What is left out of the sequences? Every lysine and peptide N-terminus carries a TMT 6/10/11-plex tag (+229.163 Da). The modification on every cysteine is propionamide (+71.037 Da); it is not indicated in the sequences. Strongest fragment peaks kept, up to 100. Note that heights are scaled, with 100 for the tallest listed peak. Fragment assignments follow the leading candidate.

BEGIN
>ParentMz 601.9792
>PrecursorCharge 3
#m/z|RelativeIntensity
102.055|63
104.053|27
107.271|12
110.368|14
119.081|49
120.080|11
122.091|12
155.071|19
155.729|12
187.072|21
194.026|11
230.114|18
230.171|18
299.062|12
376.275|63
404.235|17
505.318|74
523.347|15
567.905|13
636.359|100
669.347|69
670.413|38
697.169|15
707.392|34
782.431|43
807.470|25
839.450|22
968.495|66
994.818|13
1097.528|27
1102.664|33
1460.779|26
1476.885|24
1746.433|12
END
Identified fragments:
376.28 → y1
505.32 → y2
636.36 → y3
707.39 → y4
669.35 → b3
782.43 → b4
839.45 → b5
968.50 → b6
1097.53 → b7
187.07 → internal-GE
102.06 → immonium E
104.05 → immonium M
120.08 → immonium F
230.17 → intact tag
Sequence: FYELGEEAMEK
Conf.: high
PTMs: only the fixed ones
Calculated monoisotopic mass: 1802.9166 Da
Mass error: -0.5 ppm
Explained intensity: 62%
Backbone bonds with an ion: 8 of 10
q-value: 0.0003
Taxon: Mus musculus
Observed mass: 1802.916 Da
Order taken from the database: F1-E3

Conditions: Species sampled: Mus musculus. Sample conditions: material: brain myelin; mixed conditions: wild type and FA2H knockout at 6, 13 and 17 months. Enzyme used for proteolysis: trypsin. Data acquired on LTQ Orbitrap Velos. Charge deconvolution was applied to those fragments whose charge was readable.